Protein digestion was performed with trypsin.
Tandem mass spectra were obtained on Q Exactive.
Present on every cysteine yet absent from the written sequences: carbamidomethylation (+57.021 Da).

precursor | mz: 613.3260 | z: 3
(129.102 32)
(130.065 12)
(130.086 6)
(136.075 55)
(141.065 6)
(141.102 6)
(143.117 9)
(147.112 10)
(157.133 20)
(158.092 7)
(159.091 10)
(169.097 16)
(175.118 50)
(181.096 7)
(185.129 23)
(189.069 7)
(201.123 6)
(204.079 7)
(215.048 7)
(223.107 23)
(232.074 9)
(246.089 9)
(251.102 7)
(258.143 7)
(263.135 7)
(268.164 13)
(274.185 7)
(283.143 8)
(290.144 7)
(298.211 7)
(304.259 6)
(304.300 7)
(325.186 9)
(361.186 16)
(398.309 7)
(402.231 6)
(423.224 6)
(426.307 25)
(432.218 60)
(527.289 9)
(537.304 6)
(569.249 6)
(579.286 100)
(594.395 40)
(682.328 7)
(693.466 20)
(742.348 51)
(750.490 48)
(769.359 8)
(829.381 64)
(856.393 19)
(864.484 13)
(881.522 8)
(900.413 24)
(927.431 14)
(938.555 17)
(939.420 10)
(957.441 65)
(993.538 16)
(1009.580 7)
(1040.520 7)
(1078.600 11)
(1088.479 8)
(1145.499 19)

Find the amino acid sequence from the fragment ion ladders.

The neutral mass of the precursor (m/z 613.3260, 3+) is 1836.956 Da.

y ions in order from the C-terminus, measured from water plus a proton (19.018):
y1 175.118: +156.100 = R
y2 290.144: +115.026 = D
y3 361.186: +71.042 = A
y4 432.218: +71.032 = A
y5 579.286: +147.068 = F
y6 742.348: +163.062 = Y
y7 829.381: +87.033 = S
y8 900.413: +71.032 = A
y9 957.441: +57.028 = G
y10 1088.479: +131.038 = M
y11 1145.499: +57.020 = G
Going from the last y ion to the whole peptide (MH+): 692.46 = an open gap

b series from the N-terminal end, starting value H+ (1.007):
b? 426.307: +425.300 = an open gap
b? 594.395: +168.088 = tentatively A + P, order unknown
b? 693.466: +99.071 = V
b? 750.490: +57.024 = G
b? 881.522: +131.032 = M
b? 938.555: +57.033 = G
b? 1009.580: +71.025 = A

What the steps support is <425.300><168.088>VGMGASYFAADR; they leave the rest open.

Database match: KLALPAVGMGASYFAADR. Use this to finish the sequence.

The gap of 425.300 is KLAL, calculated 425.300.
The gap of 168.088 is PA, calculated 168.090.
Calculated mass 1836.956 Da; observed 1836.956 Da.

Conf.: 99%
What each peak is:
y1: 175.118
y2: 290.144
y3: 361.186
y3++: 181.096
y4: 432.218
y5: 579.286
y6: 742.348
y7: 829.381
y8: 900.413
y9: 957.441
y10: 1088.479
y11: 1145.499
b4: 426.307
b6: 594.395
b7: 693.466
b8: 750.490
b9: 881.522
b10: 938.555
b11: 1009.580
y1-NH3: 158.092
y9-H2O: 939.420
b9-NH3: 864.484
b12-H2O: 1078.600
a4: 398.309
internal-PA-CO: 141.102
internal-LA-CO: 157.133
internal-PA: 169.097
internal-LA: 185.129
internal-GM: 189.069
internal-SY-CO: 223.107
internal-GMG: 246.089
internal-SY: 251.102
internal-PAV: 268.164
internal-LAL: 298.211
internal-PAVG: 325.186
Imm-Y: 136.075